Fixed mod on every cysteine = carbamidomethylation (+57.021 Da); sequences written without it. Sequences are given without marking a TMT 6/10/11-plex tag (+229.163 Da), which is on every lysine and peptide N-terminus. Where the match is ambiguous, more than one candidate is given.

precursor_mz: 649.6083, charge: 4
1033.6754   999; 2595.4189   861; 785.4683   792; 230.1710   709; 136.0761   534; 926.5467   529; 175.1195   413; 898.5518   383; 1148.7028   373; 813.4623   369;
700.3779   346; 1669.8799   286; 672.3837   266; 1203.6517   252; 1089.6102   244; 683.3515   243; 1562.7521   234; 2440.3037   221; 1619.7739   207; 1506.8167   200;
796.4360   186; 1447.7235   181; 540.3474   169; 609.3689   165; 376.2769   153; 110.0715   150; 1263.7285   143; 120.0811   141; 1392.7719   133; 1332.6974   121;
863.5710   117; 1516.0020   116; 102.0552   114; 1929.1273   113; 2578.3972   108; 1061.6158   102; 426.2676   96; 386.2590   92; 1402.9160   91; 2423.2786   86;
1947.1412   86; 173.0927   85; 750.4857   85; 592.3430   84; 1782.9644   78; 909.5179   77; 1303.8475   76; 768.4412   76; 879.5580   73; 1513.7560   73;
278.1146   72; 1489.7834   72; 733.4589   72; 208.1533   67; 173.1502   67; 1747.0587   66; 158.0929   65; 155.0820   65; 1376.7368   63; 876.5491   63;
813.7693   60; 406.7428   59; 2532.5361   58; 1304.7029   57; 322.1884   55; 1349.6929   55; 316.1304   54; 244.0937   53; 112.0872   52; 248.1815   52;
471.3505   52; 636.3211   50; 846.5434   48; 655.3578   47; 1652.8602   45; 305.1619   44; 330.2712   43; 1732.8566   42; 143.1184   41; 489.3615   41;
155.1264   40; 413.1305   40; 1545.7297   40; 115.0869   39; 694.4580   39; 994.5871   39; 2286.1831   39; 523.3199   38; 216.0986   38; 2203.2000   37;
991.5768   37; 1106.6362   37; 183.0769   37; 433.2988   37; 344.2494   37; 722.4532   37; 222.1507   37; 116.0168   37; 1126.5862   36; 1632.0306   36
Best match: RGPCIIYNEDN(deam)GIIKAFR
Confidence: secure
Modified residues: deamidation on N11
Monoisotopic mass: 2594.4045 Da
Error: -0.1 ppm
Matched intensity: 77%
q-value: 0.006
Protein: Large ribosomal subunit protein uL4 (RPL4, P36578)
Residues: 205-222
Protein's organism: Homo sapiens
Precursor neutral mass: 2594.404 Da
Order not fixed by the main ion series: R1-G2
Peak annotations: imm E at 102.0552, imm R-17 at 112.0872, imm F at 120.0811, imm Y at 136.0761, int GP at 155.0820, y1-17 at 158.0929, y1 at 175.1195, int NE-28 at 216.0986, b2^2 at 222.1507, tag ion at 230.1710, int NE at 244.0937, int YN at 278.1146, y2-17 at 305.1619, y2 at 322.1884, b2-17 at 426.2676, int IK at 471.3505, b3-17 at 523.3199, b3 at 540.3474, a4 at 672.3837, b4-17 at 683.3515, b4 at 700.3779, y4-17 at 733.4589, y4 at 750.4857, a5 at 785.4683, b5-17 at 796.4360, b5 at 813.4623, y5-17 at 846.5434, y5 at 863.5710, a6 at 898.5518, b6-17 at 909.5179, b6 at 926.5467, y7 at 1033.6754, a7 at 1061.6158, b7 at 1089.6102, y8 at 1148.7028, b8 at 1203.6517, y9 at 1263.7285, a9 at 1304.7029, b9 at 1332.6974, y10 at 1392.7719, b10 at 1447.7235, y11-17 at 1489.7834, y11 at 1506.8167, b11-17 at 1545.7297, b11 at 1562.7521, b12 at 1619.7739, y12-17 at 1652.8602, y12 at 1669.8799, b13 at 1732.8566, y13 at 1782.9644, b15 at 2203.2000, precursor at 2595.4189

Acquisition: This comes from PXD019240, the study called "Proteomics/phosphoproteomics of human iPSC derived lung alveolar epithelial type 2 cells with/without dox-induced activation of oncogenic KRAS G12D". Sample species: Homo sapiens. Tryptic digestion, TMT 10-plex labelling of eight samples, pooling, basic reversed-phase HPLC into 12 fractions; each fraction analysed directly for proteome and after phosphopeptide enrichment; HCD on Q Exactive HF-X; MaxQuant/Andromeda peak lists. Sample details: strain: iPSC line with NKX2-1 GFP and SFTPC tdTomato reporters; material: iPSC-derived alveolar epithelial type 2 cells; genotype: doxycycline-inducible KRAS G12D in AAVS1; extract: whole proteome; tmt mix: doxycycline vs vehicle. Proteolysis was carried out with trypsin. Instrument for these spectra: Q Exactive HF-X. Fragment peaks have been charge-reduced to 1+ wherever their charge could be determined.